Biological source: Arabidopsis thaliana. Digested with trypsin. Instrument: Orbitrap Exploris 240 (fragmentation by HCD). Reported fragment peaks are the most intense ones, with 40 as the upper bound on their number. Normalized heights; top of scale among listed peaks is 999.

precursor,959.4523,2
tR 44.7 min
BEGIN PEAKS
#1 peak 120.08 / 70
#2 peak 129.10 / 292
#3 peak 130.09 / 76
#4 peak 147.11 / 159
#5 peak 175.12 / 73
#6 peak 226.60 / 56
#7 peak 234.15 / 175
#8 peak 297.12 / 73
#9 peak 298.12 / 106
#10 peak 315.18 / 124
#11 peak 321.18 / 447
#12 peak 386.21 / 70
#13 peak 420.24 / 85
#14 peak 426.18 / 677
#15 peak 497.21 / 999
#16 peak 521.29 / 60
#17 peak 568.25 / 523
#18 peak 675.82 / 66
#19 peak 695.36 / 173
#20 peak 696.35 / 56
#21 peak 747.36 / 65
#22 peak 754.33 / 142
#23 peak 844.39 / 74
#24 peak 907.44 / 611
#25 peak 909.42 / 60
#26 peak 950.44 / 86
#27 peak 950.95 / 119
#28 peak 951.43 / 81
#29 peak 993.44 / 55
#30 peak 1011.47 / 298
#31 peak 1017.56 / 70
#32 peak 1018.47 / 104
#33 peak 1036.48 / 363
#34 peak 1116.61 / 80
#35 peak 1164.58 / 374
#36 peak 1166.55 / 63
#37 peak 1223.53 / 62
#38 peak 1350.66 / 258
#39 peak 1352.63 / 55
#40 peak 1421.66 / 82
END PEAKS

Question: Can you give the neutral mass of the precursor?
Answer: The calculation (m/z − 1.00728) × 2 returns 1916.890 Da.

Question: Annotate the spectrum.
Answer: 147.11 = y1 +K; 234.15 = y2 +S; 321.18 = y3 +S; 420.24 = y4 +V; 521.29 = y5 +T; 695.36 = y7 +SS; 907.44 = y9 +PD; 1036.48 = y10 +E; 1164.58 = y11 +K; 1350.66 = y12 +W; 298.12 = b2 +(pyro)-QW; 426.18 = b3 +Q; 497.21 = b4 +A; 568.25 = b5 +A; 754.33 = b6 +W; 1011.47 = b8 +KE; 129.10 = y1-H2O; 130.09 = y1-NH3; 1018.47 = y10-H2O; 950.44 = precursor-H2O++; 950.95 = precursor-NH3++; 315.18 = internal-WK

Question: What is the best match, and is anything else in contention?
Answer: (pyro)-QWQAAWKEPDSSTVSSK
Match probability: 0.99

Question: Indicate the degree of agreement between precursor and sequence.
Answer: Compared with the calculated m/z (959.4525), the error amounts to -0.2 ppm.

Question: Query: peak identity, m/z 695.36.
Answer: The ion at m/z 695.36 is y7, corresponding to the last 7 residues (SSTVSSK), charge 1+.